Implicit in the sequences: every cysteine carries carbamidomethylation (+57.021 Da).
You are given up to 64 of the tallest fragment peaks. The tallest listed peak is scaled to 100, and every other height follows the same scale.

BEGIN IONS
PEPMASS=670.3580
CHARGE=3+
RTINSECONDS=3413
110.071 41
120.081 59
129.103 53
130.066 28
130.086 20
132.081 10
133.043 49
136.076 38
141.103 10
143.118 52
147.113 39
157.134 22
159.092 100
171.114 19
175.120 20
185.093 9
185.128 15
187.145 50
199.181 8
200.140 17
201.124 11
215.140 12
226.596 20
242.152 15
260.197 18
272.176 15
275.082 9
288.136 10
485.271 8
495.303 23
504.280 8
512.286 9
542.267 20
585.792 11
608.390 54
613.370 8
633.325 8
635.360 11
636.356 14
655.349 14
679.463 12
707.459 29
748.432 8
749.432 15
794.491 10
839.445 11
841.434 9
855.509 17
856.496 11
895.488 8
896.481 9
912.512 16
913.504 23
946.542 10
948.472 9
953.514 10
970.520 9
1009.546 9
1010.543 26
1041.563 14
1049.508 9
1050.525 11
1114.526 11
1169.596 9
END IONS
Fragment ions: 159.092 -> immonium W, 120.081 -> immonium F, 608.390 -> b6, 129.103 -> y1-H2O, 147.113 -> y1, 707.459 -> b7, 495.303 -> b5, 130.086 -> y1-NH3, 542.267 -> y4, 242.152 -> internal AVA, 655.349 -> y5, 679.463 -> a7, 1050.525 -> y9-CH4SO, 1114.526 -> y9, 794.491 -> b8, 841.434 -> y6
Assignment: RPAVALVSTN(deam)GTWITFM(ox)K
Certainty: good, 95%
PTMs: deamidation on N10 and oxidation on M17 | Monoisotopic mass: 2008.0452 Da | Error: +3.5 ppm | Bonds covered: 9 of 17 | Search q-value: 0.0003 | Neutral mass: 2008.052 Da | Residues whose order the peaks leave open: R1-A5, N10-T12, T15-M17

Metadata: The sample was obtained from Arabidopsis thaliana. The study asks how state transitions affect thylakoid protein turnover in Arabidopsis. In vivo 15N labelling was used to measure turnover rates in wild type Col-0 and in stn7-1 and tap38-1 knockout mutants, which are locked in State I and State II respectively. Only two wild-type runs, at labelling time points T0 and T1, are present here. Peptides were produced with trypsin as the protease. These are HCD spectra acquired on Orbitrap Exploris 240.